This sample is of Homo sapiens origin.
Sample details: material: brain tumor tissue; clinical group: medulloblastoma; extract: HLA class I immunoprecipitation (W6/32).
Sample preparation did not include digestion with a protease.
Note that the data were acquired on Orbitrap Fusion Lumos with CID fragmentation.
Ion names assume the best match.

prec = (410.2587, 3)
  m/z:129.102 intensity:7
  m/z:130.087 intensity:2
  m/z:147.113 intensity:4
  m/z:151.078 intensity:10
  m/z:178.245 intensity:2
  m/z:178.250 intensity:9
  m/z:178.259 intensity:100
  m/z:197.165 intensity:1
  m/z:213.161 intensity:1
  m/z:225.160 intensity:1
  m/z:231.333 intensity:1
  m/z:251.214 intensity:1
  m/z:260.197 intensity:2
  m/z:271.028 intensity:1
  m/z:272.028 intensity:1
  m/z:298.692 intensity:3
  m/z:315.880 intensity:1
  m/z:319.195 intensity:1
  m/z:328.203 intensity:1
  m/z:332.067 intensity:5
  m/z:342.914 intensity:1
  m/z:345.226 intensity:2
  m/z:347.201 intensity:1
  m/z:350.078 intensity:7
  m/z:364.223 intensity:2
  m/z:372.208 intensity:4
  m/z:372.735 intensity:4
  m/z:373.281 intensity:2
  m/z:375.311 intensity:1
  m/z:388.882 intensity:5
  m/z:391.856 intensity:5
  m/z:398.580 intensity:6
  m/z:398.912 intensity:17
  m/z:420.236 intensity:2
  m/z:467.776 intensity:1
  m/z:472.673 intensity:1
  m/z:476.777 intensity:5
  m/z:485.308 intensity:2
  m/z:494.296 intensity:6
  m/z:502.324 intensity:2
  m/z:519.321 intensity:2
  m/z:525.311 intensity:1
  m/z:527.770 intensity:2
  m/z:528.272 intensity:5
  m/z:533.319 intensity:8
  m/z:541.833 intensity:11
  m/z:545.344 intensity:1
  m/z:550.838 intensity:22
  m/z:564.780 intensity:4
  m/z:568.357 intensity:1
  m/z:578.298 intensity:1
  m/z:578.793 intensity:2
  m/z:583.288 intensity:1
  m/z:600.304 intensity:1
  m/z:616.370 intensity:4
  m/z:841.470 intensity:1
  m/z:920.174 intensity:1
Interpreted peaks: 147.113 (y1) | 260.197 (y2) | 373.281 (y3) | 502.324 (y4) | 616.370 (y5) | 372.735 (y6(2+)) | 494.296 (y8(2+)) | 550.838 (y9(2+)) | 485.308 (b4) | 364.223 (b6(2+)) | 541.833 (b9(2+)) | 129.102 (y1-H2O) | 130.087 (y1-NH3) | 225.160 (b2-NH3) | 298.692 (b5-NH3(2+)) | 420.236 (b7-NH3(2+)) | 476.777 (b8-NH3(2+)) | 533.319 (b9-NH3(2+))
Proposed peptide: KIKDKNEILK
Confidence: secure, 99%
Mods: none | Chemical formula: C55H101N15O16 | Theoretical neutral mass: 1227.7551 Da | Bonds covered: 8 of 9 | Source protein: Uveal autoantigen with coiled-coil domains and ankyrin repeats (UACA, Q9BZF9) | Order not fixed by the main ion series: K3-D4